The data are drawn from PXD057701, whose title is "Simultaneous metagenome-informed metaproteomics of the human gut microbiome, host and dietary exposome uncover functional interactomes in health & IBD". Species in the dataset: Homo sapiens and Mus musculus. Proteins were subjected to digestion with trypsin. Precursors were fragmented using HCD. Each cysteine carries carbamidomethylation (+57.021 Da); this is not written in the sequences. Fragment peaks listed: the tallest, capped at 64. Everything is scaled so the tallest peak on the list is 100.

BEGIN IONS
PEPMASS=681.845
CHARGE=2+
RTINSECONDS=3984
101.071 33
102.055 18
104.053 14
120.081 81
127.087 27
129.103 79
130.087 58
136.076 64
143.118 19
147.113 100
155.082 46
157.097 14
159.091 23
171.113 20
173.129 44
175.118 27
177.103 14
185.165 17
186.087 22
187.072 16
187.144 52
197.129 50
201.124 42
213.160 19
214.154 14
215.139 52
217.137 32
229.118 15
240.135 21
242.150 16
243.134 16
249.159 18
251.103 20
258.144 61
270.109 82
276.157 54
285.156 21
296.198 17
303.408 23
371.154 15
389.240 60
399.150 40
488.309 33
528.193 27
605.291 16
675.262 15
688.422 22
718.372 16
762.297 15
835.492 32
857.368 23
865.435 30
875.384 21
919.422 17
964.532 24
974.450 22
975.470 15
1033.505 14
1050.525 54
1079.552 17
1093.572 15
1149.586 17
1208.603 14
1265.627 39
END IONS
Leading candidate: PGDEEFSIVLEK (prob. 99%)
Modified residues: none; Molecular formula: C61H95N13O22; Bond coverage: 11 of 11; Measured neutral mass: 1361.675 Da
Assigned peaks: 102.055 E immonium, 120.081 F immonium, 127.087 a2, 129.103 y1-H2O, 130.087 y1-NH3, 147.113 y1, 155.082 b2, 173.129 SI-CO internal, 185.165 IV-CO internal, 201.124 SI internal, 213.160 IV internal, 215.139 LE-CO internal, 243.134 LE internal, 258.144 y2-H2O, 270.109 b3, 276.157 y2, 371.154 a4, 389.240 y3, 399.150 b4, 488.309 y4, 528.193 b5, 675.262 b6, 688.422 y6, 762.297 b7, 835.492 y7, 857.368 b8-H2O, 875.384 b8, 964.532 y8, 974.450 b9, 1093.572 y9, 1208.603 y10, 1265.627 y11